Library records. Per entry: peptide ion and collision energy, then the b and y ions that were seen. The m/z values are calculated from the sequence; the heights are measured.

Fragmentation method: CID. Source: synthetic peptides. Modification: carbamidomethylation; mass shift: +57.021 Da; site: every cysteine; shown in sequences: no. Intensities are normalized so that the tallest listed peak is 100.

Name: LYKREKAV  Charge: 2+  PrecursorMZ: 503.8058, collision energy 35
189.12[7] y2 | 277.15[7] b2 | 317.22[8] y3 | 365.73[31] y6^2
405.25[1] b3 | 409.75[100] b6^2 | 445.27[85] b7^2 | 446.26[32] y4
447.26[49] y7^2 | 561.35[6] b4 | 602.36[19] y5 | 690.39[14] b5
730.46[49] y6 | 818.49[22] b6 | 889.53[2] b7 | 893.52[6] y7

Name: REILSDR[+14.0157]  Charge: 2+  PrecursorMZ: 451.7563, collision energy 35
189.13[55] y1 | 286.15[5] b2 | 304.16[2] y2 | 391.19[3] y3
399.24[3] b3 | 504.28[4] y4 | 512.32[5] b4 | 599.35[5] b5
617.36[15] y5 | 714.38[100] b6 | 746.40[12] y6

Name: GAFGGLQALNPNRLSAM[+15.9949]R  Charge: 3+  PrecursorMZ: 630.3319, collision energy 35
276.13[4] b3 | 333.16[3] b4 | 390.18[3] b5 | 480.22[22] y4
503.26[12] b6 | 537.78[44] y9^2 | 593.31[3] y5 | 594.32[18] y10^2
648.84[1] b13^2 | 693.87[68] y12^2 | 702.36[7] b8 | 705.39[4] b14^2
750.41[21] y13^2 | 778.92[53] y14^2 | 807.43[100] y15^2 | 815.44[19] b9
880.96[33] y16^2 | 929.48[4] b10

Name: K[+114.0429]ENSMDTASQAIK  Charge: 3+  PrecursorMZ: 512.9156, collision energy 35
147.11[4] y1 | 243.62[1] b3^2 | 260.20[12] y2 | 273.67[3] y5^2
287.14[2] b4^2 | 309.18[4] y6^2 | 331.23[7] y3 | 352.66[23] b5^2
359.71[24] y7^2 | 372.19[9] b2 | 410.17[40] b6^2 | 417.22[23] y8^2
459.29[13] y4 | 460.69[60] b7^2 | 482.74[7] y9^2 | 486.23[9] b3
496.21[85] b8^2 | 526.26[1] y10^2 | 539.73[10] b9^2 | 546.32[100] y5
573.26[46] b4 | 583.28[1] y11^2 | 603.76[6] b10^2 | 617.36[41] y6
639.27[37] b11^2 | 647.80[1] y12^2 | 695.82[83] b12^2 | 704.30[31] b5
718.41[18] y7 | 819.33[13] b6 | 833.44[31] y8 | 920.38[3] b7
991.41[1] b8

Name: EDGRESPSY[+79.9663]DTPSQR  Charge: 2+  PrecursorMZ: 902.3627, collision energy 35
429.68[1] b8^2 | 458.20[2] b4 | 487.26[16] y4 | 587.24[6] b5
588.31[81] y5 | 674.27[8] b6 | 703.34[4] y6 | 707.76[1] b12^2
751.28[3] b13^2 | 751.82[2] y12^2 | 771.33[9] b7 | 780.33[100] y13^2
837.84[14] y14^2 | 858.36[8] b8 | 946.37[1] y7 | 1033.40[1] y8
1101.39[3] b9 | 1130.45[17] y9 | 1216.42[15] b10 | 1217.48[21] y10
1317.46[2] b11

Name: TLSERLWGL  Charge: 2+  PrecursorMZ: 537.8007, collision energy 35
189.12[13] y2 | 215.14[23] b2 | 302.17[2] b3 | 375.20[14] y3
387.22[1] y6^2 | 431.21[11] b4 | 443.74[10] b7^2 | 472.25[17] b8^2
487.28[3] y8^2 | 488.29[4] y4 | 587.31[5] b5 | 644.39[6] y5
700.40[24] b6 | 773.43[9] y6 | 860.46[100] y7 | 886.48[42] b7
943.50[6] b8

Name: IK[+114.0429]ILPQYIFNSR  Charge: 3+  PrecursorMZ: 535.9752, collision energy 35
262.15[3] y2 | 318.68[15] y5^2 | 340.23[4] b5^2 | 356.23[4] b2
376.19[13] y3 | 400.21[19] y6^2 | 404.26[28] b6^2 | 464.24[2] y7^2
469.31[5] b3 | 485.79[100] b7^2 | 512.76[15] y8^2 | 523.26[77] y4
542.33[9] b8^2 | 569.31[1] y9^2 | 582.40[19] b4 | 615.87[9] b9^2
625.85[2] y10^2 | 636.35[35] y5 | 672.89[2] b10^2 | 679.45[2] b5
716.40[2] b11^2 | 746.92[1] y11^2 | 799.41[25] y6 | 807.51[19] b6
970.57[17] b7

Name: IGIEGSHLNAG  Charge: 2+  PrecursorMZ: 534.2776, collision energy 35
171.11[6] b2 | 256.13[3] y5^2 | 261.12[5] y3 | 284.20[13] b3
299.65[3] y6^2 | 328.16[6] y7^2 | 347.68[3] b7^2 | 374.20[9] y4
392.68[3] y8^2 | 404.22[7] b8^2 | 413.24[22] b4 | 449.22[34] y9^2
461.24[57] b9^2 | 470.26[11] b5 | 477.74[16] y10^2 | 496.76[100] b10^2
511.26[28] y5 | 557.29[3] b6 | 598.29[10] y6 | 655.32[61] y7
694.35[15] b7 | 784.36[47] y8 | 807.44[20] b8 | 897.44[17] y9
921.48[22] b9 | 954.46[24] y10